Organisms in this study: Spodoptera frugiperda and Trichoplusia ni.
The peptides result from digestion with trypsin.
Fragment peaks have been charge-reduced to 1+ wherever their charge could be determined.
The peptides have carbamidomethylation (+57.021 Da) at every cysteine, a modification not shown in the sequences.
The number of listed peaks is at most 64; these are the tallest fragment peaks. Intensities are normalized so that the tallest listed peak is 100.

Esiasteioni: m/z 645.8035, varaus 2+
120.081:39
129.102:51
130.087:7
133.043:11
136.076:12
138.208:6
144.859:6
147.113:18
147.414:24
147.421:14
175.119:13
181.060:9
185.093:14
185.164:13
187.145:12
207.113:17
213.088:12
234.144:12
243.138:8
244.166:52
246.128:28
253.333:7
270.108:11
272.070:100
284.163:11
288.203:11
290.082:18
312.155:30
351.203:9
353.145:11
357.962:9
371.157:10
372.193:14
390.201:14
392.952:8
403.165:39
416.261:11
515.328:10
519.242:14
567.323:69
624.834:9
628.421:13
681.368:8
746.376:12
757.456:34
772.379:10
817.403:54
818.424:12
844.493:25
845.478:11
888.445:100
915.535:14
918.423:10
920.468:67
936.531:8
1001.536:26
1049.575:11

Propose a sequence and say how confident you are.
[+42.0106]-SCIAANLEENK (confidence 99%)

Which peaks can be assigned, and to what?
129.102: y1-18
130.087: y1-17
133.043: imm(C(cam))
147.113: y1
272.070: b2-18
290.082: b2
372.193: y3-18
390.201: y3
403.165: b3
519.242: y4
746.376: y6
772.379: b7
817.403: y7
888.445: y8
1001.536: y9

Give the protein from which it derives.
mRNA cap guanine-N(7) methyltransferase (LOC113493284, A0A7E5VFC8, Trichoplusia ni), residues 2 to 12.

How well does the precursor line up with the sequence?
The deviation from the calculated m/z of 645.8034 is +0.2 ppm.

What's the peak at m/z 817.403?
What appears at m/z 817.403 is y7, namely the last 7 residues (ANLEENK), charge 1+.